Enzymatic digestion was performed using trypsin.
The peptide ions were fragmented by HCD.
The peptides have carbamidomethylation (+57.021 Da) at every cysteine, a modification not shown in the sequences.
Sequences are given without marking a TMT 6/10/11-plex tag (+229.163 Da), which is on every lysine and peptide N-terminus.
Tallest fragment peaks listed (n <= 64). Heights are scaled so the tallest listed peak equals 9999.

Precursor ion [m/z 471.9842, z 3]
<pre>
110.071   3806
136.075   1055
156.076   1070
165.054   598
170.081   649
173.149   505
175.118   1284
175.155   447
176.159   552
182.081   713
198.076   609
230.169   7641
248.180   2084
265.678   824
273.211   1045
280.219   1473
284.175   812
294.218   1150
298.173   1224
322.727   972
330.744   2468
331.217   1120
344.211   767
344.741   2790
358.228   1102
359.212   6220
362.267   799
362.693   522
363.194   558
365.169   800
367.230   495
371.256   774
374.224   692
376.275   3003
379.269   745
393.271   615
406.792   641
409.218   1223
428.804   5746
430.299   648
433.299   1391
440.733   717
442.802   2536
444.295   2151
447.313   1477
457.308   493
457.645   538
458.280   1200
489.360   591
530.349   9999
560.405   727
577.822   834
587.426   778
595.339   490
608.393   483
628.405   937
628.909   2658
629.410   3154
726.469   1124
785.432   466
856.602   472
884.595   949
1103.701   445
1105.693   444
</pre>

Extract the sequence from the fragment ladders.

Precursor: m/z 471.9842; charge: 3+; neutral mass: 1412.931 Da.

y ladder from the C-terminus, baseline water + proton = 19.018:
y1 376.275: +357.257 = K(+229.16)
y2 433.299: +57.024 = G
y3 530.349: +97.050 = P
y5 726.469: +196.120 = a gap that may be P + V (this step gives no order)
Taking the last y ion from MH+ leaves 687.47 = a gap that may be K(+229.16) + T, after taking off the terminal +229.16 (this step gives no order)

b ions, from the N-terminus, starting at a proton (1.007):
b1 587.426: +586.419 = K(+229.16) with the terminal +229.16
b(n) 884.595: +297.169 = an open gap
Gap from the last b ion to MH+ - H2O: 511.33 = an open gap

From b 587.426, y 726.469 and the neutral mass: 101.05 = T

Result: KT[196.120 Da]PGK, incomplete where a mass is shown.

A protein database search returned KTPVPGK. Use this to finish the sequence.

The gap of 196.120 is PV, calculated 196.121.
Whole peptide: calculated 1412.932 Da, measured 1412.931.

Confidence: 0.99
Annotated peaks: 530.349 -> y3 | 230.169 -> tag ion | 376.275 -> y1 | 344.741 -> b2^2 | 442.802 -> b4^2 | 433.299 -> y2 | 298.173 -> int. TPV | 294.218 -> b1^2 | 726.469 -> y5 | 884.595 -> b4 | 265.678 -> y3^2 | 587.426 -> b1 | 393.271 -> b3^2 | 856.602 -> a4